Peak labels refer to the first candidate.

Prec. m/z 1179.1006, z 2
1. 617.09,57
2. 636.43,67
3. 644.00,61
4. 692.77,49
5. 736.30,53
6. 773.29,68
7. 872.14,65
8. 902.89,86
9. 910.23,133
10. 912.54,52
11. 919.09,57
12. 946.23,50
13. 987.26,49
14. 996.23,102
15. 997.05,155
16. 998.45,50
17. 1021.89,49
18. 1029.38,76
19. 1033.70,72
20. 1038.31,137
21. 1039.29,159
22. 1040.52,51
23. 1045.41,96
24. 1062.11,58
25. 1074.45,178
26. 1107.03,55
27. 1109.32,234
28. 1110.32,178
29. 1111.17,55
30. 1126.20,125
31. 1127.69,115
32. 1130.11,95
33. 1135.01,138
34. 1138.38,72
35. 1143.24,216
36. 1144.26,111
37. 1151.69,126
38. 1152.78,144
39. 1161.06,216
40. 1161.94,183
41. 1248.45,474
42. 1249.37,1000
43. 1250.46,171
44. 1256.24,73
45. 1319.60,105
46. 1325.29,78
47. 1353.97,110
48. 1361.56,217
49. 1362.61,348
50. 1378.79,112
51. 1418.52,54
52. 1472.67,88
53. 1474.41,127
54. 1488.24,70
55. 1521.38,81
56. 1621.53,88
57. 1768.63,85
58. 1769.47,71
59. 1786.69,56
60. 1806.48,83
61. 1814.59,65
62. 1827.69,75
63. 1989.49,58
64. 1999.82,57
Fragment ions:
y6 736.30
y8 910.23
b8 996.23
y10 1038.31
b9 1109.32
b9+i 1110.32
y12 1248.45
b11 1319.60
y13 1361.56
b15 or y15 1621.53
b16 1768.63
b16+i 1769.47
Best hit: LAM[Oxidation]QEFM[Oxidation]ILPIGASSFTEALR
P(correct): 0.90
Mods: oxidation on M3 and oxidation on M7; Precursor error: +2.5 ppm; Bonds covered: 6 of 20; Protein's organism: Ceratopteris richardii

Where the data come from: The origin of the sample is Ceratopteris richardii. Sample conditions: run type: fraction series; material: frond extract; extract: native extract, size exclusion chromatography. Cleavage enzyme: trypsin. Instrument | Orbitrap Fusion. Fragment masses are of low resolution, good to about 0.5 m/z.